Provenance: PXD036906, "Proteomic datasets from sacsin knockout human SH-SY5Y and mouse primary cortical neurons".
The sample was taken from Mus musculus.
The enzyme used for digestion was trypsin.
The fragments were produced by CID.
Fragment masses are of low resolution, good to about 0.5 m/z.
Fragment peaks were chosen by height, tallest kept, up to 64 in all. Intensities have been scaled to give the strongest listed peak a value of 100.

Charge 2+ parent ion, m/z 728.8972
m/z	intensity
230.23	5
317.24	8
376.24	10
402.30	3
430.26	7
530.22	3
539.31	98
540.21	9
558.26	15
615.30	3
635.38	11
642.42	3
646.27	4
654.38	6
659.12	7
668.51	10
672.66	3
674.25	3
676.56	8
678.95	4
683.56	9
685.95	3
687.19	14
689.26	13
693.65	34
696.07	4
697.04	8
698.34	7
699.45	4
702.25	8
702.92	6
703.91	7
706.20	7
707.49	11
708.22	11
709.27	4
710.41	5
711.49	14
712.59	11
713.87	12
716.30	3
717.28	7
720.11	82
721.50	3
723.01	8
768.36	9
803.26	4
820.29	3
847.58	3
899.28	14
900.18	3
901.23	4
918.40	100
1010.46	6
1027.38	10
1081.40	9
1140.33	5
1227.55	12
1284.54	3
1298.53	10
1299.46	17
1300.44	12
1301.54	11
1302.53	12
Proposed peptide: [TMT6plex]-SLQMNDYK[TMT6plex] [secure]
Modified residues: a TMT 6/10/11-plex tag on the N-terminus and a TMT 6/10/11-plex tag on K8 | Error: +0.1 ppm | Intensity explained: 52% | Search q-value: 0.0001 | Source protein: Mediator of RNA polymerase II transcription subunit 23 (Med23, Q80YQ2) | Protein positions: 466-473 | Organism: Mus musculus | Precursor neutral mass: 1455.780 Da | Order taken from the database: none
Matched peaks: y1 = 376.24 | y2 = 539.31 | y3 = 654.38 | y4 = 768.36 | y5 = 899.28 | y6 = 1027.38 | b1 = 317.24 | b2 = 430.26 | b3 = 558.26 | b4 = 689.26 | b5 = 803.26 | b6 = 918.40 | b7 = 1081.40 | y6-NH3 = 1010.46 | a2 = 402.30 | a3 = 530.22 | precursor-H2O^2 = 720.11 | y5 isotope = 900.18